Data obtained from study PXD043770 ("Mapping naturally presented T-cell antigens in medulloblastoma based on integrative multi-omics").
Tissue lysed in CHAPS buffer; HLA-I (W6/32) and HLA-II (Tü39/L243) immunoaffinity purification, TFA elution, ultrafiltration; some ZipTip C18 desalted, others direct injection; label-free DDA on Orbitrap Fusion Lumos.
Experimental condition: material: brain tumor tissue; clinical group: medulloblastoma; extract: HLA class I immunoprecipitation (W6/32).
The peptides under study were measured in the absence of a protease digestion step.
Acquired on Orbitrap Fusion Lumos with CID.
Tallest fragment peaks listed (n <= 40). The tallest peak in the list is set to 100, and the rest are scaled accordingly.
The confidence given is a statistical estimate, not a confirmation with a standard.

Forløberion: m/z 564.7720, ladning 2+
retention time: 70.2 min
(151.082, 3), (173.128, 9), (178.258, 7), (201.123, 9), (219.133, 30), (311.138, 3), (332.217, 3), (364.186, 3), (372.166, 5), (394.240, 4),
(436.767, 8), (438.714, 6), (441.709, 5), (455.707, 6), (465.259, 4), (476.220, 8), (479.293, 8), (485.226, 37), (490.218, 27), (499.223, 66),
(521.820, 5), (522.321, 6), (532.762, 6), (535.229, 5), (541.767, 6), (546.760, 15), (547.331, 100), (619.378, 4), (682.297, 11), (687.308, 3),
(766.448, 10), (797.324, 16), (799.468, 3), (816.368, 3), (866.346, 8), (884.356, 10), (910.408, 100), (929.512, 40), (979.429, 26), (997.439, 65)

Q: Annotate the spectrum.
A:
y2-H2O: 201.12
y2: 219.13
YF internal: 311.14
y3: 332.22
b3: 372.17
y7-H2O++: 438.71
b7++: 455.71
b8-H2O++: 490.22
b8++: 499.22
b4: 535.23
b5: 682.30
b6: 797.32
b7: 910.41
b8-H2O: 979.43
b8: 997.44

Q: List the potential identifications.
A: YAHYFDLSL - 99%

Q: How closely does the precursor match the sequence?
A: The computed m/z is 564.7717; the error is therefore +0.6 ppm.

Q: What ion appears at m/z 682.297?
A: The ion observed at m/z 682.297 is b5. It represents the first 5 residues (YAHYF), charge 1+.

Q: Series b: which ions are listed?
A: b3, b4, b5, b6, b7 and b8.